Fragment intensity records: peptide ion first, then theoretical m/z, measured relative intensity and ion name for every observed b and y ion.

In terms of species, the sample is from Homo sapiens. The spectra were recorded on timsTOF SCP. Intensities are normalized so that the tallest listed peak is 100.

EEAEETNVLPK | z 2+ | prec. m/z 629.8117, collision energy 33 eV
• 259.09 → 59 <b2>
• 357.25 → 51 <y3>
• 570.36 → 62 <y5>
• 588.21 → 73 <b5>
• 671.41 → 100 <y6>
• 800.45 → 81 <y7>
• 1000.53 → 37 <y9>

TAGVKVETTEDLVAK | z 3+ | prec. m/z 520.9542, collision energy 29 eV
• 230.11 → 28 <b3>
• 317.22 → 28 <y3>
• 329.18 → 20 <b4>
• 343.20 → 46 <b7 2+>
• 388.21 → 43 <y7 2+>
• 393.72 → 49 <b8 2+>
• 430.30 → 34 <y4>
• 457.28 → 42 <b5>
• 545.33 → 51 <y5>
• 556.35 → 40 <b6>
• 566.28 → 12 <b11 2+>
• 616.84 → 40 <y11 2+>
• 674.37 → 59 <y6>
• 685.39 → 5 <b7>
• 694.89 → 100 <y13 2+>
• 730.40 → 55 <y14 2+>
• 775.42 → 47 <y7>
• 786.44 → 9 <b8>
• 876.47 → 16 <y8>
• 887.48 → 15 <b9>
• 1005.51 → 40 <y9>
• 1104.58 → 22 <y10>
• 1131.55 → 42 <b11>

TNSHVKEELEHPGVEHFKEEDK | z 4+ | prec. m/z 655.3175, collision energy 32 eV
• 440.19 → 53 <b4>
• 539.26 → 75 <b5>
• 609.29 → 97 <y10 2+>
• 648.32 → 47 <y5>
• 652.82 → 64 <b11 2+>
• 657.82 → 100 <y11 2+>
• 795.39 → 14 <y6>
• 911.93 → 6 <y15 2+>
• 925.44 → 41 <b8>

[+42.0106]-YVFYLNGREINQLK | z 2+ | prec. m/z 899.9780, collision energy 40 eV
• 260.20 → 100 <y2>
• 452.22 → 70 <b3>
• 615.28 → 97 <b4>
• 899.43 → 95 <b7>
• 900.53 → 73 <y7>

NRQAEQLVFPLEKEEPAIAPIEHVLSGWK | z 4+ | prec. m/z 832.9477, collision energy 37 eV
• 364.18 → 74 <b6 2+>
• 420.72 → 81 <b7 2+>
• 470.25 → 74 <b8 2+>
• 477.25 → 36 <y4>
• 478.25 → 100 <y8 2+>
• 583.32 → 36 <y10 2+>
• 590.33 → 73 <y5>
• 599.29 → 30 <b5>
• 618.84 → 88 <y11 2+>
• 689.40 → 37 <y6>
• 826.46 → 80 <y7>
• 840.43 → 17 <b7>
• 841.95 → 76 <b14 2+>
• 906.47 → 49 <b15 2+>
• 939.50 → 18 <b8>
• 952.52 → 64 <y17 2+>
• 955.50 → 46 <y8>
• 990.51 → 62 <b17 2+>
• 1017.04 → 38 <y18 2+>
• 1068.58 → 47 <y9>
• 1073.58 → 45 <y19 2+>
• 1082.57 → 56 <b19 2+>
• 1086.57 → 32 <b9>
• 1122.11 → 49 <y20 2+>
• 1236.67 → 44 <y11>

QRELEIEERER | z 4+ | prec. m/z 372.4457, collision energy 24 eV
• 285.17 → 41 <b2>
• 295.16 → 63 <y4 2+>
• 304.16 → 36 <y2>
• 359.68 → 44 <y5 2+>
• 385.21 → 32 <b6 2+>
• 414.21 → 46 <b3>
• 416.22 → 63 <y6 2+>
• 480.74 → 100 <y7 2+>
• 527.29 → 40 <b4>
• 589.31 → 36 <y4>
• 601.80 → 20 <y9 2+>

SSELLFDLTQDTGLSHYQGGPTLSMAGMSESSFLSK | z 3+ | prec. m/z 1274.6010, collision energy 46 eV
• 417.20 → 55 <b4>
• 530.28 → 18 <b5>
• 677.35 → 54 <b6>
• 792.38 → 45 <b7>
• 1015.48 → 78 <y9>
• 1072.50 → 39 <y10>
• 1143.54 → 7 <y11>
• 1236.58 → 42 <y24 2+>
• 1274.58 → 100 <y12>
• 1274.61 → 82 <b24 2+>
• 1287.10 → 62 <y25 2+>
• 1520.75 → 7 <b14>

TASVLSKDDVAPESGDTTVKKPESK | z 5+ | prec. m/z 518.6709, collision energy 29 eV
• 234.14 → 48 <y2>
• 260.12 → 34 <b3>
• 359.19 → 97 <b4>
• 363.19 → 44 <y3>
• 458.78 → 65 <y8 2+>
• 459.23 → 100 <b9 2+>
• 460.24 → 41 <y4>
• 472.28 → 49 <b5>
• 509.30 → 89 <y9 2+>
• 559.31 → 7 <b6>
• 566.81 → 99 <y10 2+>
• 588.34 → 76 <y5>
• 595.32 → 61 <y11 2+>
• 638.84 → 89 <y12 2+>
• 687.40 → 29 <b7>
• 703.36 → 29 <y13 2+>
• 716.43 → 48 <y6>
• 729.36 → 62 <b15 2+>
• 751.89 → 68 <y14 2+>
• 787.41 → 73 <y15 2+>
• 802.43 → 59 <b8>
• 815.50 → 28 <y7>
• 836.94 → 85 <y16 2+>
• 837.40 → 49 <b17 2+>
• 916.55 → 66 <y8>
• 917.46 → 65 <b9>
• 1016.53 → 57 <b10>
• 1276.67 → 24 <y12>

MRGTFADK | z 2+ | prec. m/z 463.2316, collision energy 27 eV
• 288.15 → 21 <b2>
• 333.18 → 33 <y3>
• 446.22 → 20 <b4>
• 480.25 → 30 <y4>
• 593.29 → 42 <b5>
• 638.31 → 34 <y6>
• 664.32 → 46 <b6>
• 779.35 → 100 <b7>
• 794.42 → 42 <y7>

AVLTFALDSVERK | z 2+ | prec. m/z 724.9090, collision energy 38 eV
• 284.20 → 14 <b3>
• 303.21 → 60 <y2>
• 385.24 → 68 <b4>
• 432.26 → 26 <y3>
• 531.32 → 50 <y4>
• 532.31 → 42 <b5>
• 603.35 → 51 <b6>
• 618.36 → 45 <y5>
• 716.43 → 42 <b7>
• 733.38 → 46 <y6>
• 846.47 → 100 <y7>
• 917.51 → 51 <y8>
• 918.49 → 50 <b9>
• 1064.57 → 27 <y9>
• 1165.62 → 36 <y10>
• 1278.71 → 40 <y11>

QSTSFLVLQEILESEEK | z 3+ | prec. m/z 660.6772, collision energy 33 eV
• 276.16 → 81 <y2>
• 405.20 → 89 <y3>
• 492.23 → 43 <y4>
• 551.25 → 86 <b5>
• 621.27 → 84 <y5>
• 664.33 → 84 <b6>
• 734.36 → 100 <y6>
• 763.40 → 23 <b7>
• 847.44 → 63 <y7>
• 876.48 → 71 <b8>
• 976.48 → 78 <y8>
• 1004.54 → 98 <b9>

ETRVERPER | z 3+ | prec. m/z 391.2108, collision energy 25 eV
• 279.16 → 49 <y4 2+>
• 304.16 → 56 <y2>
• 343.68 → 53 <y5 2+>
• 387.20 → 39 <b3>
• 393.22 → 100 <y6 2+>
• 401.21 → 69 <y3>
• 434.74 → 47 <b7 2+>
• 486.27 → 56 <b4>
• 499.26 → 79 <b8 2+>
• 615.31 → 24 <b5>

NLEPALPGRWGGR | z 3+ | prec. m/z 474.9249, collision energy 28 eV
• 228.13 → 16 <b2>
• 289.16 → 36 <y3>
• 344.69 → 47 <y6 2+>
• 357.18 → 31 <b3>
• 393.21 → 43 <y7 2+>
• 449.75 → 37 <y8 2+>
• 475.24 → 14 <y4>
• 485.27 → 41 <y9 2+>
• 533.80 → 95 <y10 2+>
• 598.32 → 100 <y11 2+>
• 654.86 → 35 <y12 2+>
• 688.36 → 22 <y6>
• 785.42 → 28 <y7>

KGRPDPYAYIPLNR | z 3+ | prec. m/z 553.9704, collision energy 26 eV
• 250.15 → 22 <y4 2+>
• 289.16 → 10 <y2>
• 326.18 → 21 <b6 2+>
• 388.23 → 29 <y6 2+>
• 402.25 → 16 <y3>
• 407.71 → 18 <b7 2+>
• 439.28 → 8 <b4>
• 443.23 → 36 <b8 2+>
• 499.30 → 100 <y4>
• 524.76 → 52 <b9 2+>
• 553.80 → 26 <y9 2+>
• 554.30 → 39 <b5>
• 581.31 → 26 <b10 2+>
• 612.38 → 34 <y5>
• 651.36 → 10 <b6>
• 766.40 → 12 <y13 2+>
• 775.45 → 37 <y6>
• 814.42 → 21 <b7>
• 846.48 → 6 <y7>
• 885.46 → 6 <b8>
• 1048.52 → 5 <b9>
• 1106.60 → 7 <y9>
• 1161.61 → 12 <b10>